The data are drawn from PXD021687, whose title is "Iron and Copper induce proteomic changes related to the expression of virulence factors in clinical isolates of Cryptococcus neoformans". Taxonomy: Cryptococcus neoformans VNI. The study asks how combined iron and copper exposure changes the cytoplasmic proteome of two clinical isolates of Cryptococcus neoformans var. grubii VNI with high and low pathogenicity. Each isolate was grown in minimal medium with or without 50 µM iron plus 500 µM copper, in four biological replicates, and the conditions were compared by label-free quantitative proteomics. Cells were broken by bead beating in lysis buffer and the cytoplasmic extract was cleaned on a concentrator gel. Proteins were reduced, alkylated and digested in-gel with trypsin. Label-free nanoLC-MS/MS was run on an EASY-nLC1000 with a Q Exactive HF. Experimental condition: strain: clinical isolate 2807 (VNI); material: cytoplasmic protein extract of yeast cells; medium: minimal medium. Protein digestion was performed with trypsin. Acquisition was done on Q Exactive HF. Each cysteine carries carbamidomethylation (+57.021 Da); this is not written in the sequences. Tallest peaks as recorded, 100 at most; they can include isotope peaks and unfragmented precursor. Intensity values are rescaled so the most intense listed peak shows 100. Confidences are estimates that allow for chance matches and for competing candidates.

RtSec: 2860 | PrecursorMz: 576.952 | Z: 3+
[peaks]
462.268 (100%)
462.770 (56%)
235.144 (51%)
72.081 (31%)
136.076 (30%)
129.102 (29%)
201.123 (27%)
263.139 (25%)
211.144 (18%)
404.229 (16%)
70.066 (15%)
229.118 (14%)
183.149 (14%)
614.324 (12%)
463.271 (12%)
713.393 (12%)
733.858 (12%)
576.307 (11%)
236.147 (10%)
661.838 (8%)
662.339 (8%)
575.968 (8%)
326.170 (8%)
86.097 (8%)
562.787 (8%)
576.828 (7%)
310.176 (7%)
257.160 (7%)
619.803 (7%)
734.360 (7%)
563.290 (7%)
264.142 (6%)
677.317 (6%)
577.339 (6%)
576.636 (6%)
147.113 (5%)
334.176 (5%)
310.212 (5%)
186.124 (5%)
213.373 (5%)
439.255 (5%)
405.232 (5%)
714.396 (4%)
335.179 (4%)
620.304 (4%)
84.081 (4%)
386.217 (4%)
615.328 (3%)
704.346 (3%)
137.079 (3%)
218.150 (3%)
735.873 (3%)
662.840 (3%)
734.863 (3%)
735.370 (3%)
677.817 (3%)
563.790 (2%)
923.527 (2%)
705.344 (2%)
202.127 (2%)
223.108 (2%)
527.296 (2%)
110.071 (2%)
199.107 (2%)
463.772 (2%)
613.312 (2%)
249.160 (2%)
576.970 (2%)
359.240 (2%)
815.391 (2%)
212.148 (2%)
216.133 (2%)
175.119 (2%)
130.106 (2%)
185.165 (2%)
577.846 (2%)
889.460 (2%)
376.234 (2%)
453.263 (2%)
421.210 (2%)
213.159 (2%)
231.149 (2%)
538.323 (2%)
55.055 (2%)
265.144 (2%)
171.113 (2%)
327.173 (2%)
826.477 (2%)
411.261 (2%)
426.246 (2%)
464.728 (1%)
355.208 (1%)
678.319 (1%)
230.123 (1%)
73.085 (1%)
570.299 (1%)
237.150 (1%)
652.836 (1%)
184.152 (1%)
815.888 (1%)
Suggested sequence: VYLDSKDQNNLEYK (secure)
Molecular formula: C76H117N19O27; Theoretical neutral mass: 1727.8366 Da; Explained intensity: 35%; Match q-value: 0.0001; Source protein: 40S ribosomal protein S7 (CNAG_04445, J9VZI7); Species: Cryptococcus neoformans; Neutral mass: 1727.834 Da
Fragment assignments:
72.081  imm. V
73.085  imm. V 13C
84.081  imm. K-NH3
86.097  imm. L/I
129.102  y1-H2O
130.106  y1-H2O 13C
136.076  imm. Y
137.079  imm. Y 13C
147.113  y1
235.144  a2
236.147  a2 13C
237.150  a2 13C2
263.139  b2
264.142  b2 13C
265.144  b2 13C2
310.176  y2
421.210  y3-H2O
619.803  y10^2+
620.304  y10^2+ 13C
677.317  y11^2+
677.817  y11^2+ 13C
678.319  y11^2+ 13C2
733.858  y12^2+
734.360  y12^2+ 13C
734.863  y12^2+ 13C2
735.370  y12^2+ 13C3
815.391  y13^2+
815.888  y13^2+ 13C
Likely also present: DLPIVSTAHAK [z=2] - y2 218.150, b2 229.118, b3 326.170, y3 355.208, y4 426.246, b4 439.255, y5 527.296, b5 538.323, y6 614.324, y7 713.393, y8 826.477, y9 923.527